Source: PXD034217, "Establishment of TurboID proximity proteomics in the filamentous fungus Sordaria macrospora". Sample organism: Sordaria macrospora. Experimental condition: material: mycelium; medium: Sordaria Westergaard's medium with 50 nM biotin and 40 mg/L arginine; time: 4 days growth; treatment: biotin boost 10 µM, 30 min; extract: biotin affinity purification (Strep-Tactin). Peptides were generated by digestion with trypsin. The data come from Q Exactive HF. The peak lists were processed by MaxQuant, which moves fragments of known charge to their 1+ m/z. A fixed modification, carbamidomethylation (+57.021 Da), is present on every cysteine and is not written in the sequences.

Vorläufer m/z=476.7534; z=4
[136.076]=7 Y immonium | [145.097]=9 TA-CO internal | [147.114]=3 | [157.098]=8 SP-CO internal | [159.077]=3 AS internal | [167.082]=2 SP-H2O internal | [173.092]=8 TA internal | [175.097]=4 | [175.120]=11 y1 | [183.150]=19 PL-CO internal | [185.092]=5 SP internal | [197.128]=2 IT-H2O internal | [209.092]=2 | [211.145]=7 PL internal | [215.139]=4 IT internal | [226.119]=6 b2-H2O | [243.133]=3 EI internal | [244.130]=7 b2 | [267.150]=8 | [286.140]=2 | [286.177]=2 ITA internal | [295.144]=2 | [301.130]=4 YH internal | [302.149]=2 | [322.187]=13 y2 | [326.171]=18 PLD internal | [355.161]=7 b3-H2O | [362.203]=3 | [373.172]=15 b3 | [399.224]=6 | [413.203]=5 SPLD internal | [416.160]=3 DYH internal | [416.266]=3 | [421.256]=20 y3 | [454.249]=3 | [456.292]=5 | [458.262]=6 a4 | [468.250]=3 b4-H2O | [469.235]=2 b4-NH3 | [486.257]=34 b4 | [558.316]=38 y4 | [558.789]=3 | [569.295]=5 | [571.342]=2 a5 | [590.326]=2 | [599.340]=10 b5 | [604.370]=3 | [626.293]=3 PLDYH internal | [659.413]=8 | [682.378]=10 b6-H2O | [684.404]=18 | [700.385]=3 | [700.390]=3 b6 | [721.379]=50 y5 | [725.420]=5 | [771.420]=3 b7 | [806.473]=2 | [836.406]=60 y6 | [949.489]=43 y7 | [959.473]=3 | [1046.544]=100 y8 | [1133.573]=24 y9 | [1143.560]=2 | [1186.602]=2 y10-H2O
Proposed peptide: DKEIITASPLDYHVFR
Est. probability: 0.99
Other candidates: none in contention
PTMs: none; Chemical formula: C87H134N22O26; Error: +0.3 ppm; Source protein: PRO22 (pro22, A0A8S8ZZ05); Organism: Sordaria macrospora; Observed mass: 1902.984 Da